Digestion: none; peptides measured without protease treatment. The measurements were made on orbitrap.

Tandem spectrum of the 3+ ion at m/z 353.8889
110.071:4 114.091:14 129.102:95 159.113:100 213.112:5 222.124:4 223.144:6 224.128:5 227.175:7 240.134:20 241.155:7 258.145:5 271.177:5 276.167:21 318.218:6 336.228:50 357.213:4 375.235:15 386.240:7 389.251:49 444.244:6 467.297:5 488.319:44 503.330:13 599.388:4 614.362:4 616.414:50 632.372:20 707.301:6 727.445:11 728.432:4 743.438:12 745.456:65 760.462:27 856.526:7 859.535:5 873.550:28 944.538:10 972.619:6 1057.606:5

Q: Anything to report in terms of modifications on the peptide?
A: The answer is no.

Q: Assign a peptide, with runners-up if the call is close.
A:
1. SVKEKVTRI [99%]

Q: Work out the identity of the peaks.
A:
- 389.251: y3
- 488.319: y4
- 616.414: y5
- 745.456: y6
- 873.550: y7
- 972.619: y8
- 444.244: b4
- 114.091: y1-H2O
- 271.177: y2-NH3
- 599.388: y5-NH3
- 727.445: y6-H2O
- 728.432: y6-NH3
- 856.526: y7-NH3
- 159.113: a2
- 240.134: internal KE-H2O
- 258.145: internal KE
- 357.213: internal VKE
- 386.240: internal KEK

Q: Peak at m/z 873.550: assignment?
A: That's y7 at m/z 873.550, in other words the last 7 residues (KEKVTRI), charge 1+.